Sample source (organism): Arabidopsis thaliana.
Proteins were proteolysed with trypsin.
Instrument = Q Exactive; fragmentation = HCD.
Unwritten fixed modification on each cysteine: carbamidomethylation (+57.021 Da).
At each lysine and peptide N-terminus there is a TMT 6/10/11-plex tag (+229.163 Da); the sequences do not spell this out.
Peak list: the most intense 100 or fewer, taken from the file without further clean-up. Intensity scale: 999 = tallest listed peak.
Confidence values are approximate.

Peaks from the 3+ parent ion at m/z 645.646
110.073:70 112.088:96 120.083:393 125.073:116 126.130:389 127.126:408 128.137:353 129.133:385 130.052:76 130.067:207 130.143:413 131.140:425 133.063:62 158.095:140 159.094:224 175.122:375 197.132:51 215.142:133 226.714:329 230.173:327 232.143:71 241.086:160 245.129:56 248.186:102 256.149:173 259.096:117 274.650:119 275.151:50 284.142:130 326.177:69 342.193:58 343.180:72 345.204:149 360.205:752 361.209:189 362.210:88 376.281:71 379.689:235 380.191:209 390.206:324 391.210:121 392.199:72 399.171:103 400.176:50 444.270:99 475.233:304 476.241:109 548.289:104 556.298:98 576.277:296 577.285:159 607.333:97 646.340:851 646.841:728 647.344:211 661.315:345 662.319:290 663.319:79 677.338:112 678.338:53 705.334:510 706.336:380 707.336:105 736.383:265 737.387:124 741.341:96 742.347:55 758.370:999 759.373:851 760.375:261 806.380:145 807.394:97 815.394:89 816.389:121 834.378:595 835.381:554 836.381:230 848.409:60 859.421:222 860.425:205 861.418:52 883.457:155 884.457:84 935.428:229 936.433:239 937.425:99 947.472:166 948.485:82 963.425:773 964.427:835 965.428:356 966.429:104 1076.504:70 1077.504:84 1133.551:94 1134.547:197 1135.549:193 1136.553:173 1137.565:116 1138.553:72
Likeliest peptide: CWEEEITPWDQGR, high, 99%
Mods: only the fixed ones
Intensity explained: 71%
Bonds covered: 11 of 12
Precursor neutral mass: 1933.916 Da
Ion assignments: 175.122 y(1) +R, 232.143 y(2) +G, 360.205 y(3) +Q, 475.233 y(4) +D, 661.315 y(5) +W, 758.370 y(6) +P, 379.689 y(6)++, 859.421 y(7) +T, 390.206 b(1) +C, 705.334 b(3) +WE, 834.378 b(4) +E, 963.425 b(5) +E, 1076.504 b(6) +I, 158.095 y(1)-NH3, 342.193 y(3)-H2O, 343.180 y(3)-NH3, 741.341 y(6)-NH3, 548.289 a(2), 677.338 a(3), 806.380 a(4), 935.428 a(5), 197.132 int IT-H2O, 215.142 int IT, 241.086 int EE-H2O, 256.149 int PW-CO, 259.096 int EE, 284.142 int PW, 399.171 int PWD, 112.088 Imm-R-NH3, 159.094 Imm-W, 230.173 tag ion, 126.130 reporter ion, 127.126 reporter ion, 128.137 reporter ion, 129.133 reporter ion, 130.143 reporter ion, 131.140 reporter ion, 361.209 y(3) M+1, 362.210 y(3) M+2, 380.191 y(6)++ M+1, 391.210 b(1) M+1, 400.176 int PWD M+1, 476.241 y(4) M+1, 662.319 y(5) M+1, 663.319 y(5) M+2, 678.338 a(3) M+1, 706.336 b(3) M+1, 707.336 b(3) M+2, 742.347 y(6)-NH3 M+1, 759.373 y(6) M+1, 760.375 y(6) M+2, 807.394 a(4) M+1, 835.381 b(4) M+1, 836.381 b(4) M+2, 860.425 y(7) M+1, 861.418 y(7) M+2, 936.433 a(5) M+1, 937.425 a(5) M+2, 964.427 b(5) M+1, 965.428 b(5) M+2, 966.429 b(5) M+3, 1077.504 b(6) M+1